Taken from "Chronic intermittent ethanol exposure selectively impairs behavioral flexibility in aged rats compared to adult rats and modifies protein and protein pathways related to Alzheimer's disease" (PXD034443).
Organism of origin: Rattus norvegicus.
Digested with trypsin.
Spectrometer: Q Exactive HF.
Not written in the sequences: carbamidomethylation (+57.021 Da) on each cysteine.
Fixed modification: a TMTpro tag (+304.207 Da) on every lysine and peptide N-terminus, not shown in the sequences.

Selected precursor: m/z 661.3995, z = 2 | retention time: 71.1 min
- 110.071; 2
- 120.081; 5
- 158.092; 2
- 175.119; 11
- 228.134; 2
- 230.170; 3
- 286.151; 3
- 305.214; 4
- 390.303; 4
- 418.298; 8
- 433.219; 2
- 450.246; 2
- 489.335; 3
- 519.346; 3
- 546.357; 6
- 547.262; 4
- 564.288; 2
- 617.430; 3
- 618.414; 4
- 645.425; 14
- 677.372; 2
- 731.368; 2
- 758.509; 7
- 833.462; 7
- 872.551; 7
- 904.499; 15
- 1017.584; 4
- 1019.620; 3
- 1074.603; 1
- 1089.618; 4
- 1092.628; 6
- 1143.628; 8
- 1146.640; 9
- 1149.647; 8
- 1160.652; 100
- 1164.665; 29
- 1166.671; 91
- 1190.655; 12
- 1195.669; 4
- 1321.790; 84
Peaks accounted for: y(1) 175.119 | y(3) 450.246 | y(4) 564.288 | y(5) 677.372 | y(7) 833.462 | y(8) 904.499 | b(1) 418.298 | b(2) 489.335 | b(3) 546.357 | b(4) 645.425 | b(5) 758.509 | b(6) 872.551 | b(7) 1019.620 | y(1)-NH3 158.092 | y(2)-NH3 286.151 | y(3)-NH3 433.219 | y(4)-NH3 547.262 | a(1) 390.303 | a(4) 617.430 | prec 1321.790 | AGV internal 228.134 | imm. F 120.081 | cleaved tag 305.214
Best hit: LAGVINFQR
Estimated confidence: 99%
PTMs: only the fixed ones; Molecular formula: C54[13C]7H101N15[15N]2O15; Cleavages seen: 8 of 8; Neutral mass: 1320.784 Da; Stretches of unproven order: none